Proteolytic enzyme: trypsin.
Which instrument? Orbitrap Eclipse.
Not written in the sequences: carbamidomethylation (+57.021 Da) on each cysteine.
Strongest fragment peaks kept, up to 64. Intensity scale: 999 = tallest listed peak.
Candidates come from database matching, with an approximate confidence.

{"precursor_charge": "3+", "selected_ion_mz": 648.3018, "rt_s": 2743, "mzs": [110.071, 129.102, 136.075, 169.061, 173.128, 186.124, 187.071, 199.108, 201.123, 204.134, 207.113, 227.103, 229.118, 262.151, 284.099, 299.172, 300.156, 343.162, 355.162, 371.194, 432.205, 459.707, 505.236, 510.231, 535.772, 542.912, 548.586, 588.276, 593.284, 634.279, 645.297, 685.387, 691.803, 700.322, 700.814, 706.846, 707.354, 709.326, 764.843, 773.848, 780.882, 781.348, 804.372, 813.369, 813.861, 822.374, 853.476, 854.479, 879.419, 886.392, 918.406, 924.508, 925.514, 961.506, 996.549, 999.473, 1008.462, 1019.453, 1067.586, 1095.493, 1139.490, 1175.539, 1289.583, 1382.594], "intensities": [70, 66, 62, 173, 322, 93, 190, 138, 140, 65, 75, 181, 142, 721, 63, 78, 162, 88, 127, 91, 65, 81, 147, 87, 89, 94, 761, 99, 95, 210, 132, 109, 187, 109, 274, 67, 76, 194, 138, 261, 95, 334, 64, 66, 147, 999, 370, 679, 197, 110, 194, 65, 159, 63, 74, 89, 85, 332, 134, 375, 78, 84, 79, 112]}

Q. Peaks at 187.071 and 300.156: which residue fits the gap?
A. Gap: 113.085 | Match: leucine or isoleucine (L/I) | Residue mass: 113.084

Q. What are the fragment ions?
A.
mz,ion
262.151,y(2)
505.236,y(5)
634.279,y(6)
781.348,y(7)
918.406,y(8)
459.707,y(8)++
1019.453,y(9)
510.231,y(9)++
1175.539,y(11)
588.276,y(11)++
1289.583,y(12)
645.297,y(12)++
709.326,y(13)++
773.848,y(14)++
822.374,y(15)++
548.586,y(15)+++
187.071,b(2)
300.156,b(3)
700.322,y(13)-H2O++
700.814,y(13)-NH3++
764.843,y(14)-H2O++
813.369,y(15)-H2O++
813.861,y(15)-NH3++
169.061,b(2)-H2O
1008.462,b(10)-NH3
173.128,internal VT-CO
199.108,internal PE-CO
201.123,internal VT
227.103,internal PE
355.162,internal PEQ
110.071,imm(H)

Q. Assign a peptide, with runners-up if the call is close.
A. {"Q[Deamidated]GLPEQNGVTHFEAGDSR": "98%"}